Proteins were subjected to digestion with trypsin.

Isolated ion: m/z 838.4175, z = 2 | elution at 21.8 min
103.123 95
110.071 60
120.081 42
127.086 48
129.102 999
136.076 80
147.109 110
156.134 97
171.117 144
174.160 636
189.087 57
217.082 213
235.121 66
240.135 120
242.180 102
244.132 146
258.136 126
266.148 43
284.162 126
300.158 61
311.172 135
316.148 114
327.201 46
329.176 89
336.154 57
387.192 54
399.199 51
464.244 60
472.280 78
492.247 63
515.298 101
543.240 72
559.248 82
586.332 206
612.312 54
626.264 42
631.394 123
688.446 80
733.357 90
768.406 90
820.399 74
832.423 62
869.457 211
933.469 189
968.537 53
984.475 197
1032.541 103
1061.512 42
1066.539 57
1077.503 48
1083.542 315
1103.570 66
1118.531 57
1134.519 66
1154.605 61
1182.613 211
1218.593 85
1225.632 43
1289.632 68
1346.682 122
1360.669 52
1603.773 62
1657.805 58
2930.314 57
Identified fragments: y1-H2O = 129.10, a2 = 189.09, b2 = 217.08, b3 = 316.15, b4 = 387.19, y4 = 472.28, y6 = 733.36, y7 = 832.42, y8 = 933.47, y9-CH4SO = 968.54, y9 = 1032.54, y10 = 1103.57, y11-CH4SO = 1154.61, y11 = 1218.59, y12-CH4SO = 1225.63, y12 = 1289.63, y13 = 1360.67
Leading candidate: SEVAADAVTVM[Oxidation]NPDLK
Probability correct: 99%
PTMs: oxidation on M11; Calculated mass: 1674.8135 Da; Mass error: +4.2 ppm; Explained intensity: 32%; Cleavages seen: 10 of 15; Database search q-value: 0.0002; Observed mass: 1674.820 Da; Residues whose order the peaks leave open: S1-E2, M11-N12, P13-K16